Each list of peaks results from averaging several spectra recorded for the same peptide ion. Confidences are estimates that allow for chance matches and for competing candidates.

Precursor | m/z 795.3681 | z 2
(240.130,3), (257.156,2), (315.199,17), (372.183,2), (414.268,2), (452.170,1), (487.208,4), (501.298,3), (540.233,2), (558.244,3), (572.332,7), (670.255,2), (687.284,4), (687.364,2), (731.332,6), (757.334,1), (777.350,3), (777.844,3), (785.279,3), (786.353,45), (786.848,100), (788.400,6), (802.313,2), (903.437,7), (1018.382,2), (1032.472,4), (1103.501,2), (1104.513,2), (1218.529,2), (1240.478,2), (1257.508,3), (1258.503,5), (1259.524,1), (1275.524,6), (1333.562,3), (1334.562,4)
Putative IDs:
1) QKDDAEDTDASVPAK, 0.99
PTMs: none
Formula: C64H104N18O29
Order not shown by the fragments: P13-K15
Peaks accounted for: b2-NH3 = 240.130, b2 = 257.156, y3 = 315.199, b3 = 372.183, y4 = 414.268, b4 = 487.208, y5 = 501.298, b5-H2O = 540.233, b5 = 558.244, y6 = 572.332, b6-NH3 = 670.255, b6 = 687.284, y7 = 687.364, y14++ = 731.332, b7-NH3 = 785.279, p-H2O++ = 786.353, p-NH3++ = 786.848, y8 = 788.400, b7 = 802.313, y9 = 903.437, b9 = 1018.382, y10 = 1032.472, y11 = 1103.501, y11 13C = 1104.513, y12 = 1218.529, b12-H2O = 1257.508, b12-NH3 = 1258.503, b12-NH3 13C = 1259.524, b12 = 1275.524, y13 = 1333.562, y13 13C = 1334.562

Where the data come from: The sample was taken from Zea mays. Fragmentation mode: CID.